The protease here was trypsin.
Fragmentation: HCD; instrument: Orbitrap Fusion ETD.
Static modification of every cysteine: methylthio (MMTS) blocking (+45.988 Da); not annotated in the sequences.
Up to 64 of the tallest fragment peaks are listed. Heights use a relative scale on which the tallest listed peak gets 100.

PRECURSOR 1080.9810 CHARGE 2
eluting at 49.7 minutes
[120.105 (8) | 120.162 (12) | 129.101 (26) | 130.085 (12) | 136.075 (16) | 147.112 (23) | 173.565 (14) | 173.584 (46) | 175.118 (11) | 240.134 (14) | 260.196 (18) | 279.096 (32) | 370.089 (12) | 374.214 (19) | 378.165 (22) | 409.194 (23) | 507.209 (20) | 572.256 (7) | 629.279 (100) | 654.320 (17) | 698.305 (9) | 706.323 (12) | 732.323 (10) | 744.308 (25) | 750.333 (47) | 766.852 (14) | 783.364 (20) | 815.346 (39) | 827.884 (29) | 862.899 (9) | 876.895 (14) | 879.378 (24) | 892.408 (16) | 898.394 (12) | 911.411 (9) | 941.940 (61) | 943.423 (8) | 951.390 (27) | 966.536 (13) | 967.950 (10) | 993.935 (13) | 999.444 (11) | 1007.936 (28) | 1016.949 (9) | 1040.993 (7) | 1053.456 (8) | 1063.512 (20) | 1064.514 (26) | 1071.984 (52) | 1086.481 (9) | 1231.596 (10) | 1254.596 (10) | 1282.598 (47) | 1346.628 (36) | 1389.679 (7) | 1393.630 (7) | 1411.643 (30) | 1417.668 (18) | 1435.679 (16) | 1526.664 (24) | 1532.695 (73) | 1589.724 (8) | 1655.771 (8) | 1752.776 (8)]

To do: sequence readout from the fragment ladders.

The neutral mass is 2159.947 Da for the 2+ precursor at m/z 1080.9810.

In the y series, reading runs from the C-terminus and begins at water plus a proton (19.018):
y1 147.112: +128.094 = K
y2 260.196: +113.084 = L/I
y3 409.194: +148.998 = C(+45.99)
y4 572.256: +163.062 = Y
y5 629.279: +57.023 = G
y6 744.308: +115.029 = perhaps D
y7 815.346: +71.038 = A
y9 1086.481: +271.135 = perhaps D + R (order unknown)
y11 1282.598: +196.117 = perhaps P + V (order unknown)
y12 1411.643: +129.045 = E
y13 1526.664: +115.021 = D
Gap between the last y ion and the whole peptide (MH+): 634.29 = a gap, not read here

b series, N-terminal residue first, counted from a proton (1.007):
b2 279.096: +278.089 = perhaps D + Y, or M + M(+15.99) (order unknown)
b3 378.165: +99.069 = V
b4 507.209: +129.044 = E
b6 750.333: +243.124 = perhaps D + K, or R + S (order unknown)
b7 879.378: +129.045 = E
b ion 1231.596: +352.218 = a gap, not read here
b ion 1346.628: +115.032 = D
b ion 1417.668: +71.040 = A
b ion 1532.695: +115.027 = perhaps D
b ion 1589.724: +57.029 = G
b ion 1752.776: +163.052 = Y
Last b ion to whole peptide (MH+, less water): 390.17 = a gap, not read here

Given the precursor mass, the b ion at 507.209 and the y ion at 1526.664 break bonds that are 128.09 apart: K
Given the precursor mass, the b ion at 1231.596 and the y ion at 1086.481 break bonds that are 156.12 apart: R

Together the steps give [278.089 Da]VEKDE[196.117 Da]RDA[115.027 Da]GYCLK, with each open stretch written as its mass. I and L are not distinguished.

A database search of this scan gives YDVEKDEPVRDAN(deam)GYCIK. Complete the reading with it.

The gap of 278.089 is YD, calculated 278.090.
The gap of 196.117 is PV, calculated 196.121.
The gap of 115.027 is N(deam), calculated 115.027.
Peptide mass: 2159.950 Da (calculated).

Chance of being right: 0.99
Interpreted peaks: 129.101 -> y1-H2O | 130.085 -> y1-NH3 | 136.075 -> immonium Y | 147.112 -> y1 | 260.196 -> y2 | 279.096 -> b2 | 370.089 -> internal-GYC | 378.165 -> b3 | 409.194 -> y3 | 507.209 -> b4 | 572.256 -> y4 | 629.279 -> y5 | 654.320 -> internal-PVRDAN(deam) | 706.323 -> y12²⁺ | 732.323 -> b6-H2O | 744.308 -> y6 | 750.333 -> b6 | 766.852 -> b13²⁺ | 815.346 -> y7 | 827.884 -> y14²⁺ | 876.895 -> b15²⁺ | 879.378 -> b7 | 892.408 -> y15²⁺ | 941.940 -> y16²⁺ | 951.390 -> b16²⁺ | 999.444 -> y17²⁺ | 1007.936 -> b17²⁺ | 1071.984 -> parent-H2O²⁺ | 1086.481 -> y9 | 1231.596 -> b10 | 1282.598 -> y11 | 1346.628 -> b11 | 1393.630 -> y12-H2O | 1411.643 -> y12 | 1417.668 -> b12 | 1526.664 -> y13 | 1532.695 -> b13 | 1589.724 -> b14 | 1752.776 -> b15